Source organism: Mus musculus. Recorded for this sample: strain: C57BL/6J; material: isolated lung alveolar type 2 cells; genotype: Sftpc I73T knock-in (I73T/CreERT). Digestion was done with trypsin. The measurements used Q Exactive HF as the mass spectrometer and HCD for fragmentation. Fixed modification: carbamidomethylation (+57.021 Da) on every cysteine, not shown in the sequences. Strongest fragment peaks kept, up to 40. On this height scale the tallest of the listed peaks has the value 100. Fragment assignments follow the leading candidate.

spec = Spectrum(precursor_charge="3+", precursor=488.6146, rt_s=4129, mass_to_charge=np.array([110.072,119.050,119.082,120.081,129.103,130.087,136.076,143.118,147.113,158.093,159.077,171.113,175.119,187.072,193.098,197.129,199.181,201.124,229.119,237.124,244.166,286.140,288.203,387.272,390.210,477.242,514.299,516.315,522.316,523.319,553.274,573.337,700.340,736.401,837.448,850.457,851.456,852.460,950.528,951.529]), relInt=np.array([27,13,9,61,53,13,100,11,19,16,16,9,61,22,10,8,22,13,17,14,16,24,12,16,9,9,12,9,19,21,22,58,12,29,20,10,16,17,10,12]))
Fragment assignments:
m/z 136.076: immonium Y
m/z 158.093: y1-NH3
m/z 175.119: y1
m/z 286.140: internal GEV
m/z 288.203: y2
m/z 387.272: y3
m/z 514.299: b5
m/z 516.315: y4
m/z 573.337: y5
m/z 736.401: y6
m/z 837.448: y7
m/z 950.528: y8
m/z 951.529: y8 isotope
Hits:
1. TKVNALTYGEVLR (very high, 98%)
Intensity explained: 44% | Backbone bonds with an ion: 8 of 12 | From protein: Engulfment and cell motility protein 3 (Elmo3, Q8BYZ7) | Position in protein: 491-503 | Precursor neutral mass: 1462.822 Da | Residues the ladder does not order: T1-A5